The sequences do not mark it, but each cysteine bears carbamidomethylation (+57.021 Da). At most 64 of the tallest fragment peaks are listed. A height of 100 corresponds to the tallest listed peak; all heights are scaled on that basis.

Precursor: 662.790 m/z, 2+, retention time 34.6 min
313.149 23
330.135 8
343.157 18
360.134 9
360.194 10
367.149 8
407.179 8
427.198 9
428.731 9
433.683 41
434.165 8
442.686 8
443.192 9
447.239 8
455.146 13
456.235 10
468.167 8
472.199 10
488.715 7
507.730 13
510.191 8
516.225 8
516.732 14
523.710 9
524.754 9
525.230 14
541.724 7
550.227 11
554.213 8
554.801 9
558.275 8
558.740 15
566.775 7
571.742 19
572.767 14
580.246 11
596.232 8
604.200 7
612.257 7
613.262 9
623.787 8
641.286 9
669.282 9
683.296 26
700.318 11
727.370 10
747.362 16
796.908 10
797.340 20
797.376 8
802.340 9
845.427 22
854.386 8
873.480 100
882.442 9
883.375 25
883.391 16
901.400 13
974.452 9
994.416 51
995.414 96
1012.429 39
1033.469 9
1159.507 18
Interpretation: TPNPDSANSQFF
Assignment confidence: 0.99
Mods: none; Chemical formula: C58H81N15O21; Calculated mass: 1323.5731 Da; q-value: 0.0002; Protein: Peptidyl-prolyl cis-trans isomerase (CCNA_01655, A0A0H3C7Y1); Protein positions: 94-105; Taxon: Caulobacter vibrioides; Peptide ends: one end was not made by the enzyme; Order taken from the database: T1-N3, P4-D5, S9-Q10
Peak annotations: 994.416 is b10-18; 1012.429 is b10; 683.296 is b7; 313.149 is b3; 797.340 is b8; 525.230 is b5; 612.257 is b6

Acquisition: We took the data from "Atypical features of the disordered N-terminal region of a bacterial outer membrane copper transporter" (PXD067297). Origin (species): Caulobacter vibrioides NA1000. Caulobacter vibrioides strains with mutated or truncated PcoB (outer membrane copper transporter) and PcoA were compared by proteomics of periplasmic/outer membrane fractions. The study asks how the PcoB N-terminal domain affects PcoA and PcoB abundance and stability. The sample: strain: NA1000; medium: PYE. Proteins were cut into peptides with trypsin. Acquired on timsTOF Pro.